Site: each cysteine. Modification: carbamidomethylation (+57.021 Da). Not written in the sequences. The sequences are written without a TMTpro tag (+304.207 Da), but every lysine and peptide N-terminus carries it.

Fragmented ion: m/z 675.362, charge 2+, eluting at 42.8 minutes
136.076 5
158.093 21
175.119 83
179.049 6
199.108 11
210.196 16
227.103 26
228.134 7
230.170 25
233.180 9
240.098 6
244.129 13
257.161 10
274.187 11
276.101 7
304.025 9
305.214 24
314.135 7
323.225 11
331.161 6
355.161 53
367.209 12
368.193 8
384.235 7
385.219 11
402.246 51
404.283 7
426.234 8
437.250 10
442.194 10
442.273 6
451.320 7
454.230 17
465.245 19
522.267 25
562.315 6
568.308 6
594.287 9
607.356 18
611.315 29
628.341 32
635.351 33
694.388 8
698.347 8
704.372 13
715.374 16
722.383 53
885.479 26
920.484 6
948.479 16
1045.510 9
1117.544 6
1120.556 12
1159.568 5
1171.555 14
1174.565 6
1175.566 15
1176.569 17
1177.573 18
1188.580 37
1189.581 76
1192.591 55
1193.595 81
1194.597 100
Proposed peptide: CGLSPEQVR
Confidence in the match: 0.99
Competing matches: none found
Mods: only the fixed ones | Calculated mass: 1348.7094 Da | Protein match: Aldehyde oxidase 1 (Aox1, Q9Z0U5) | Organism: Rattus norvegicus | Observed mass: 1348.709 Da | Order not shown by the fragments: P5-E6
Fragment matches: 175.119 -> y_1+, 274.187 -> y_2+, 402.246 -> y_3+, 628.341 -> y_5+, 715.374 -> y_6+, 885.479 -> y_8+, 465.245 -> b_1+, 522.267 -> b_2+, 635.351 -> b_3+, 722.383 -> b_4+, 948.479 -> b_6+, 158.093 -> y_1-NH3+, 257.161 -> y_2-NH3+, 384.235 -> y_3-H2O+, 385.219 -> y_3-NH3+, 611.315 -> y_5-NH3+, 698.347 -> y_6-NH3+, 704.372 -> b_4-H2O+, 437.250 -> a_1+, 607.356 -> a_3+, 694.388 -> a_4+, 920.484 -> a_6+, 314.135 -> internal SPE, 355.161 -> internal PEQ, 442.194 -> internal SPEQ, 454.230 -> internal PEQV, 305.214 -> whole tag

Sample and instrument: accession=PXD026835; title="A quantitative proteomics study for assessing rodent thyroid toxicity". The biological material was derived from Rattus norvegicus. Experimental condition: strain: Wistar (RjHan:WI), male; material: liver; fraction: 1. The proteins were cleaved with trypsin. Peptides were fragmented with HCD and the spectra were recorded on Q Exactive HF.